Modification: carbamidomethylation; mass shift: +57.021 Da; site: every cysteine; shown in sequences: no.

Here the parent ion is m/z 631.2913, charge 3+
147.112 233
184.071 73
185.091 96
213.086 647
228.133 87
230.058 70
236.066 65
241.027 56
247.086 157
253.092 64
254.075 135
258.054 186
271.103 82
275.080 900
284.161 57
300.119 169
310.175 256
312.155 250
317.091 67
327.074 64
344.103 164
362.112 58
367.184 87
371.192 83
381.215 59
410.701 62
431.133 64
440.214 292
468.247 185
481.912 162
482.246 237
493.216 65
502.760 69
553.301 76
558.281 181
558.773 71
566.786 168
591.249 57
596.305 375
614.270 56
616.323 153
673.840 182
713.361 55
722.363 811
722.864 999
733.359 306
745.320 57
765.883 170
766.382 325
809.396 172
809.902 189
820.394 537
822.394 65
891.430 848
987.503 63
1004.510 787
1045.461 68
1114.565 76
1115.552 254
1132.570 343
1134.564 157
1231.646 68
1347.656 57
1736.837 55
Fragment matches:
ion	m/z
y1 +K	147.11
y2 +Y	310.18
y3 +A	381.22
y4 +S	468.25
y6 +GA	596.31
y7 +H	733.36
y7^2	367.18
y8 +S	820.39
y8^2	410.70
y9 +A	891.43
y10 +L	1004.51
y10^2	502.76
y11 +Q	1132.57
y11^2	566.79
y12 +V	1231.65
y12^2	616.32
y13^2 +D	673.84
y14^2 +P	722.36
y15^2 +S	765.88
y16^2 +S	809.40
b2 +NC	275.08
b3 +S	362.11
y11-H2O	1114.57
y11-NH3	1115.55
y11-NH3^2	558.28
y14-H2O^2	713.36
b2-NH3	258.05
b3-H2O	344.10
b4-H2O	431.13
a2	247.09
internal SP	185.09
internal PD	213.09
internal VQ	228.13
internal SPD	300.12
internal PDV	312.16
internal PDVQ	440.21
internal PDVQL	553.30
y14^2 iso1	722.86
y16^2 iso1	809.90
First choice: NCSSPDVQLASHGASAYK
Confidence in the match: 99%
Not ruled out: none
Modifications: only the fixed ones; Monoisotopic mass: 1890.8530 Da; Precursor mass error: -0.5 ppm; Explained intensity: 82%; Cleavages seen: 15 of 17; Protein match: Uncharacterized protein (Bd2498, Q6MKA8); Position in protein: 219-236; Protein's organism: Bdellovibrio bacteriovorus; Observed mass: 1890.852 Da; Residues whose order the peaks leave open: N1-C2, G13-A14

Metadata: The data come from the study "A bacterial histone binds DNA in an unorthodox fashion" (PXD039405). Experimental condition: organism: Bdellovibrio bacteriovorus; material: cells; extract: whole cell extract; method: Q Exactive, HCD, 120 min gradient. Proteins were proteolysed with trypsin. Precursor fragmentation: HCD.